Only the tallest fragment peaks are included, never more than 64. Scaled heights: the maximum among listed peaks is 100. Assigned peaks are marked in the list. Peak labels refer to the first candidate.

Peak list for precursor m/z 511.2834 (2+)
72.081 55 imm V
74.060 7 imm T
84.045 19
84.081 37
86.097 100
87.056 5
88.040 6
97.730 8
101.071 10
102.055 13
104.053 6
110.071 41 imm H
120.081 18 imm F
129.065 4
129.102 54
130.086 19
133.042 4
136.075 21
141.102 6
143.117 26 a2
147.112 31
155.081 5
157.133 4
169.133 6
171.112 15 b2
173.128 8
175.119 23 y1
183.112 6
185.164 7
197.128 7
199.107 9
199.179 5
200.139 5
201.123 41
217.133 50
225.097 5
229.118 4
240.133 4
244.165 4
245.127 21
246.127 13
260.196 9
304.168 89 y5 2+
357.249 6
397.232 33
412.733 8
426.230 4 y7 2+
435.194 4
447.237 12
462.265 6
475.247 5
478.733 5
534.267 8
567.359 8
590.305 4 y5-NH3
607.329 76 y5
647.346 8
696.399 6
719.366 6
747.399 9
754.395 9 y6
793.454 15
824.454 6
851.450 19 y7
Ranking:
- AVPFPPTHR (confidence 90%)
Modifications: none | Theoretical neutral mass: 1020.5505 Da | Explained intensity: 35% | Bonds covered: 4 of 8 | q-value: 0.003 | Measured neutral mass: 1020.552 Da

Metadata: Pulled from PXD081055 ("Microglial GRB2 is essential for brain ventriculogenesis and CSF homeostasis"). Organism of origin: Mus musculus. Sample details: material: whole brain; genotype: wild type (Grb2 fl/fl control). Cleavage enzyme: trypsin. Measured on Q Exactive Plus (HCD).